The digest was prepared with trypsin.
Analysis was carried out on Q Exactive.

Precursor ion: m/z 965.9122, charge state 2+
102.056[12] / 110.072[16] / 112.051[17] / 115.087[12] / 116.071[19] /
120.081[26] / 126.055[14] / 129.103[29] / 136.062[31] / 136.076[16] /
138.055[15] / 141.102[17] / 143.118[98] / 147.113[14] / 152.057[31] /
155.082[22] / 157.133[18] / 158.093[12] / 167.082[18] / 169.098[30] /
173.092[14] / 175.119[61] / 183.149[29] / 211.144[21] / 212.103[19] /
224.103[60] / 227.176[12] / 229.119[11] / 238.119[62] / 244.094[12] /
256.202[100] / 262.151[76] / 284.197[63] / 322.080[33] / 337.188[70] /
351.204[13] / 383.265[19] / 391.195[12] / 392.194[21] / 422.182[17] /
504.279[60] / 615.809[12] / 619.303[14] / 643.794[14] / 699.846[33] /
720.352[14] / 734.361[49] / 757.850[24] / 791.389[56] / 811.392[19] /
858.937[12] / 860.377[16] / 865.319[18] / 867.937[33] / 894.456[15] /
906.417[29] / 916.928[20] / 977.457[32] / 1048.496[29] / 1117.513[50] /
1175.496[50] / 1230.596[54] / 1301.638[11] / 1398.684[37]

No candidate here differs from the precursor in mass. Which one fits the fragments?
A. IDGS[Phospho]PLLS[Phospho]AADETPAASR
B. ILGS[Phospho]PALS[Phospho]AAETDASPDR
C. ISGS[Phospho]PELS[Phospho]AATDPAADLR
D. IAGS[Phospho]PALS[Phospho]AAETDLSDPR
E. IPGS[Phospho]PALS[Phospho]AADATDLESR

Choose E, IPGS[Phospho]PALS[Phospho]AADATDLESR. b and y ion matches: 3 for A, 3 for B, 1 for C, 1 for D and 11 for E.

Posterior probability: 0.99
Peak labels: y1 (175.119), y2 (262.151), y3 (391.195), y4 (504.279), y5 (619.303), y6 (720.352), y7 (791.389), y8 (906.417), y9 (977.457), y10 (1048.496), b2 (211.144), y1-NH3 (158.093), y11-H3PO4 (1117.513), y12-H3PO4 (1230.596), y13-H3PO4 (1301.638), y14-H3PO4 (1398.684), y14-H3PO4²⁺ (699.846), y17-H3PO4²⁺ (860.377), b4-H3PO4 (337.188), b8-H2O (865.319), a2 (183.149), prec-H3PO4²⁺ (916.928), internal PA-CO (141.102), internal PG (155.082), internal PA (169.098), internal AT (173.092), internal DL (229.119), internal PGS[Phospho] (322.080), E immonium (102.056)